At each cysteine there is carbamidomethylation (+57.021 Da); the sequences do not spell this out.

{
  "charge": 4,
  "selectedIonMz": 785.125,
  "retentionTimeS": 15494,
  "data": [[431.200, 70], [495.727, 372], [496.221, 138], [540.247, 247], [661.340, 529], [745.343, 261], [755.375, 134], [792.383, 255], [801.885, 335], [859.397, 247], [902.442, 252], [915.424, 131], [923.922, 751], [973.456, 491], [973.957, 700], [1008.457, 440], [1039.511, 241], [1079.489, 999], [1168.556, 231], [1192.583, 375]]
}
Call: RYQVNMSEALVEDLSAYEHFNAFFTR
Confidence in the match: near certain, 99%
Theoretical neutral mass: 3136.4713 Da; Matched intensity: 100%; Cleavages seen: 13 of 25; Protein match: Phosphatidylserine decarboxylase proenzyme (psd, Q88DB9); Position in protein: 44-69; Neutral mass: 3136.471 Da
Annotation:
- b3-NH3, 431.200
- b8-H2O++, 495.727
- b8-NH3++, 496.221
- b9++, 540.247
- b5, 661.340
- y12++, 745.343
- y6, 755.375
- b6, 792.383
- y13++, 801.885
- y14++, 859.397
- y7, 902.442
- y15-NH3++, 915.424
- y15++, 923.922
- y16++, 973.456
- y16++ isotope, 973.957
- b8, 1008.457
- y8, 1039.511
- b9, 1079.489
- y9, 1168.556
- b10, 1192.583

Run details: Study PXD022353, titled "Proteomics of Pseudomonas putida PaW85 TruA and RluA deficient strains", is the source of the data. The analysed material came from Pseudomonas putida KT2440. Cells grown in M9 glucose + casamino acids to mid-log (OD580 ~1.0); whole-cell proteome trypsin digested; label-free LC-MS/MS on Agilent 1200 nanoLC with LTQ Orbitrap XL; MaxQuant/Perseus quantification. Recorded for this sample: strain: PaW85 (KT2440 isogenic); material: whole cells; genotype: truA deletion; medium: M9 glucose + casamino acids; time: mid-log phase. The enzyme used for digestion was trypsin. Recorded on LTQ Orbitrap XL.